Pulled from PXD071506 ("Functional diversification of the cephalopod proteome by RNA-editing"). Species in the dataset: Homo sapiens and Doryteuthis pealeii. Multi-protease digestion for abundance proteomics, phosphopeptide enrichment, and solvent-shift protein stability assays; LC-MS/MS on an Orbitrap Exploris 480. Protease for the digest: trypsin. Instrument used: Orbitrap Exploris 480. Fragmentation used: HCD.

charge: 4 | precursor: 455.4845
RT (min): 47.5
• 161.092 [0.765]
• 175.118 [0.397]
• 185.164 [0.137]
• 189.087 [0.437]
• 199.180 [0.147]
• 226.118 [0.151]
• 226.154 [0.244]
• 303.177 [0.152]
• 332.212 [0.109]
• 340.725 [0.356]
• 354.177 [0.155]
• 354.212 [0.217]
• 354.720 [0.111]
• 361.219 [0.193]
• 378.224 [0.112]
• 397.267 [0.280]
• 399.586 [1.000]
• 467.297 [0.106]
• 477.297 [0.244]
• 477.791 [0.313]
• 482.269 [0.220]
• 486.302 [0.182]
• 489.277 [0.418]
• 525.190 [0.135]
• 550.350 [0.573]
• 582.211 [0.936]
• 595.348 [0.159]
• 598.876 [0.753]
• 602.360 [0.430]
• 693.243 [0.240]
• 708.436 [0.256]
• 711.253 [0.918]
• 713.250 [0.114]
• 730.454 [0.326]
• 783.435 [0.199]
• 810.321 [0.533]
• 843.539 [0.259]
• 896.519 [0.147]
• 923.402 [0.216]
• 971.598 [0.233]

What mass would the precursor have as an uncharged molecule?
1817.909 Da, i.e. (m/z − 1.00728) × 4.

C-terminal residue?
Arginine (R)

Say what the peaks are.
175.118: y1
303.177: y2
525.190: y3
582.211: y4
711.253: y5
810.321: y6
923.402: y7
189.087: b2
783.435: b7
896.519: b8
693.243: y5-H2O
161.092: a2
354.177: PQQ internal
482.269: PQQK internal
708.436: PQQKLI internal

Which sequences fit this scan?
TSPQQKLIIVEGC[Cysteinyl]QR
How sure: 90%

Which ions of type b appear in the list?
b2, b7 and b8.

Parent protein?
Sodium/potassium-transporting ATPase subunit alpha-1 (ATP1A1, P05023, Homo sapiens), residues 693 to 707 (not unique: other genes encoding it, 5).

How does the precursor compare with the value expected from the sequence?
The calculated m/z equals 455.4855; accordingly, the error equals -2.1 ppm.